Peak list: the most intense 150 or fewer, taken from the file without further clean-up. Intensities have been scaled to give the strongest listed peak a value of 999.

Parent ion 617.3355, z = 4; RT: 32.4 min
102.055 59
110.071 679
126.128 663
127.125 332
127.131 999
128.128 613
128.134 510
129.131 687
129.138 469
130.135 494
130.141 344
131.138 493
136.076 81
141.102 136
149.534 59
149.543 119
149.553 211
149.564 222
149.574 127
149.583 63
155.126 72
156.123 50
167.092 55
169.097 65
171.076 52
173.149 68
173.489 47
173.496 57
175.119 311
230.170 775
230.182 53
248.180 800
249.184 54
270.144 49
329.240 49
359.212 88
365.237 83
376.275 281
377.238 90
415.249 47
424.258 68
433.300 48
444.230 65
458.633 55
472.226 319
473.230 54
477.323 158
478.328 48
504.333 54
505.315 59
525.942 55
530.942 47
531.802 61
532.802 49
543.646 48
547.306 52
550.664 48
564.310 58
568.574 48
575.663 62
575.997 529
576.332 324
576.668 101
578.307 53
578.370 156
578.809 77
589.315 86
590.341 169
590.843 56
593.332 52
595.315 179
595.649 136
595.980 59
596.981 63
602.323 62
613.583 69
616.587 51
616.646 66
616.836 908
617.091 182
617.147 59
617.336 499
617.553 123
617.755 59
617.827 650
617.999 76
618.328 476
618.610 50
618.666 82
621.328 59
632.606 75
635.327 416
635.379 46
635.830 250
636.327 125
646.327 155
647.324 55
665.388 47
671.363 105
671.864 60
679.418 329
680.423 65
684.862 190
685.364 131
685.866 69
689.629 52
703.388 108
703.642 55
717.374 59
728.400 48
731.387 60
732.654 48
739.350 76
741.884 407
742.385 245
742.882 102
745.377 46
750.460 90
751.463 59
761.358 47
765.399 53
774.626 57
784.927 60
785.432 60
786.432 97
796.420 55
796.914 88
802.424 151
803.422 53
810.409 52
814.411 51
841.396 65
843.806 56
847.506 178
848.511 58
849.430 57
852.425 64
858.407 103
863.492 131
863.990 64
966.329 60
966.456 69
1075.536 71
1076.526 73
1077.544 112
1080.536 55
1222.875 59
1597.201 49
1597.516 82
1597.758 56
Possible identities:
* [TMT6plex]-K[TMT6plex]C[Carbamidomethyl]FTC[Carbamidomethyl]NVNHPATTTK[TMT6plex] (confidence 99%)
Modified residues: a TMT 6/10/11-plex tag on the N-terminus, a TMT 6/10/11-plex tag on K1, carbamidomethylation on C2, carbamidomethylation on C5 and a TMT 6/10/11-plex tag on K15 | Chemical formula: C98[13C]12H179N26[15N]3O30S2 | Precursor mass error: +0.1 ppm | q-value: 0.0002 | Order not shown by the fragments: K1-C5
Explained peaks:
110.071 imm(H)
126.128 reporter ion
127.125 reporter ion
127.131 reporter ion
128.128 reporter ion
128.134 reporter ion
129.131 reporter ion
129.138 reporter ion
130.135 reporter ion
130.141 reporter ion
131.138 reporter ion
230.170 cleaved tag
270.144 internal-PAT
376.275 y1
415.249 y6-H2O^2
424.258 y6^2
477.323 y2
478.328 y2 13C
578.307 b5^2
578.370 y3
590.341 y9-H2O^2
590.843 y9-H2O^2 13C
617.336 parent^4
635.327 b6^2
635.830 b6^2 13C
636.327 b6^2 13C2
679.418 y4
680.423 y4 13C
684.862 b7^2
685.364 b7^2 13C
685.866 b7^2 13C2
741.884 b8^2
742.385 b8^2 13C
742.882 b8^2 13C2
750.460 y5
751.463 y5 13C
810.409 b9^2
847.506 y6
848.511 y6 13C

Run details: Material from Sus scrofa domesticus was analysed. Conditions of this sample: strain: Large White; material: myocardial tissue. Enzyme: trypsin. The mass spectrometer used was Orbitrap Fusion, with HCD as the fragmentation method.